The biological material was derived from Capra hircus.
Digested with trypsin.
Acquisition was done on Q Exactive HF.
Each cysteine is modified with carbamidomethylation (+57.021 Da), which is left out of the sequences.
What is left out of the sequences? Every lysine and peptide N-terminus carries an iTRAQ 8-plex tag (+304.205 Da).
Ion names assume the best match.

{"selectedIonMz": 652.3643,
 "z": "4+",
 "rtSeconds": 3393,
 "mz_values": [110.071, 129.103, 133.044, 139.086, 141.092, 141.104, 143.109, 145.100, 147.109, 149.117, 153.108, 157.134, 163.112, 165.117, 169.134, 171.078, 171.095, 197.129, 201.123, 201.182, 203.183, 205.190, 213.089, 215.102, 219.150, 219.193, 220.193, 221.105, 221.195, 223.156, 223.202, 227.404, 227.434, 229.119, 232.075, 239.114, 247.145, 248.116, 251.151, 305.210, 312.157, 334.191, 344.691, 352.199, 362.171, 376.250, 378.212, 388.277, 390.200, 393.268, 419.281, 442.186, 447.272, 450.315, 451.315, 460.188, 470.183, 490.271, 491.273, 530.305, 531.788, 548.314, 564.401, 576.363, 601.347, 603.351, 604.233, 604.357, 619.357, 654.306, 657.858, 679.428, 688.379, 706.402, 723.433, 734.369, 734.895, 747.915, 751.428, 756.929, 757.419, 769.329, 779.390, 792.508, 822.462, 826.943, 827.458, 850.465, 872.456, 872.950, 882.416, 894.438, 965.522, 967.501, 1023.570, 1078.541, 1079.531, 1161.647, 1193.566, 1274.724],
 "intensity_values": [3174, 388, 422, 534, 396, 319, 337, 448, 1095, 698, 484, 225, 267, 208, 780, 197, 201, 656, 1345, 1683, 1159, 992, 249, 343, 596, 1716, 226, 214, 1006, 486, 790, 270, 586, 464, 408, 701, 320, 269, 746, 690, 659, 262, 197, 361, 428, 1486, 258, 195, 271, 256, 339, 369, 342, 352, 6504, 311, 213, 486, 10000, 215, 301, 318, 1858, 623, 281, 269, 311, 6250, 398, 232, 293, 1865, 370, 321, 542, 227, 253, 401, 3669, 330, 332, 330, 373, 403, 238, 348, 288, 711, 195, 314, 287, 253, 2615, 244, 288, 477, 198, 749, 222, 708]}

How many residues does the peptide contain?
Its length is 18 residues.

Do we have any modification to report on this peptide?
No reportable modification.

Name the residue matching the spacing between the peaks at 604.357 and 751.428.
That is a gap of 147.071, so it matches phenylalanine (F) (residue mass 147.068).

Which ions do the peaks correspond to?
b2 at 491.27 | y1 at 451.32 | b3 at 604.36 | b4 at 751.43 | Imm-H at 110.07 | b6 at 965.52 | y3 at 679.43 | y2 at 564.40 | b1 at 376.25 | internal-DI-CO at 201.12 | internal-PV-CO at 169.13 | b8 at 1161.65 | internal-LH at 251.15 | b9 at 1274.72 | internal-HT at 239.11 | whole tag at 305.21 | internal-VDP at 312.16 | internal-PV at 197.13 | a3 at 576.36 | internal-FV-CO at 219.15 | a4 at 723.43 | internal-LH-CO at 223.16 | internal-DI at 229.12 | internal-FVD at 362.17 | Imm-C(cam) at 133.04 | internal-AC at 232.08 | y4 at 792.51 | b11-H2O++ at 747.92 | y14+++ at 619.36 | internal-LHT at 352.20 | internal-VD at 215.10 | internal-PVLH at 447.27 | b11++ at 756.93 | b10++ at 706.40 | internal-FV at 247.15 | b13++ isotope at 872.95 | internal-CALD at 460.19 | y9-H2O++ at 657.86 | y6 at 1023.57 | internal-DP at 213.09 | internal-HT-H2O at 221.11 | internal-HTAC at 470.18 | b13++ at 872.46

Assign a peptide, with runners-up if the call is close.
ADIFVDPVLHTACALDIK
Est. probability: 99%
Competing matches: none in contention

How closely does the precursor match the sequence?
Against the calculated m/z of 652.3673, the error is -4.5 ppm.